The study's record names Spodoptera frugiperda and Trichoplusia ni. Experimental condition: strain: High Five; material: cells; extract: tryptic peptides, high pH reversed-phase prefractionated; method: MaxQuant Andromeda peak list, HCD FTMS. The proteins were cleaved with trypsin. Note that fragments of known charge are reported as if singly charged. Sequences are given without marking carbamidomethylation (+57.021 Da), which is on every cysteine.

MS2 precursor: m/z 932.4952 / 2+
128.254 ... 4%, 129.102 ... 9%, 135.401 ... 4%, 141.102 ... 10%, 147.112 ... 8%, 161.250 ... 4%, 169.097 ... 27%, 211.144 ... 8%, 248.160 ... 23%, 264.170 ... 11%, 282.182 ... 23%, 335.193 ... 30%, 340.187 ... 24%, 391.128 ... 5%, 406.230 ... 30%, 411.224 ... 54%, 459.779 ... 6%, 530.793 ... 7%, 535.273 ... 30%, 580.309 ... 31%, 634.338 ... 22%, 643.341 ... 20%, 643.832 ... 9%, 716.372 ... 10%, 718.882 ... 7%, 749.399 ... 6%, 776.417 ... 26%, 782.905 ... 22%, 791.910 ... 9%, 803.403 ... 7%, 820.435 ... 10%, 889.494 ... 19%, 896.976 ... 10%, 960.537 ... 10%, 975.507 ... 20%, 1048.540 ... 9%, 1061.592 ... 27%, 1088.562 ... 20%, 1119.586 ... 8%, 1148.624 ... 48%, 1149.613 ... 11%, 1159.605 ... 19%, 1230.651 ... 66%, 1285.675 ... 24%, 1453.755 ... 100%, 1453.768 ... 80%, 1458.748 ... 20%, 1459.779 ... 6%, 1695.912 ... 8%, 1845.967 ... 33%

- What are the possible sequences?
  1. APLEPAHSTAIAAVEASTK [99%]

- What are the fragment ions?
  y1-H2O+ 129.102 | a2+ 141.102 | y1+ 147.112 | b2+ 169.097 | PL internal 211.144 | y2+ 248.160 | b3-H2O+ 264.170 | b3+ 282.182 | y3+ 335.193 | PLE internal 340.187 | y4+ 406.230 | b4+ 411.224 | y5+ 535.273 | b12++ 580.309 | y6+ 634.338 | y13++ 643.341 | b7+ 716.372 | y15-NH3++ 718.882 | y8+ 776.417 | y16-H2O++ 782.905 | y16++ 791.910 | b8+ 803.403 | y9+ 889.494 | y18++ 896.976 | y10+ 960.537 | y11+ 1061.592 | b11+ 1088.562 | y12+ 1148.624 | b12+ 1159.605 | b13+ 1230.651 | y13+ 1285.675 | y15+ 1453.768 | b15+ 1458.748 | y17+ 1695.912

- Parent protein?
  Pyruvate kinase (LOC113500423, A0A7E5W8P4, Trichoplusia ni), residues 409 to 427.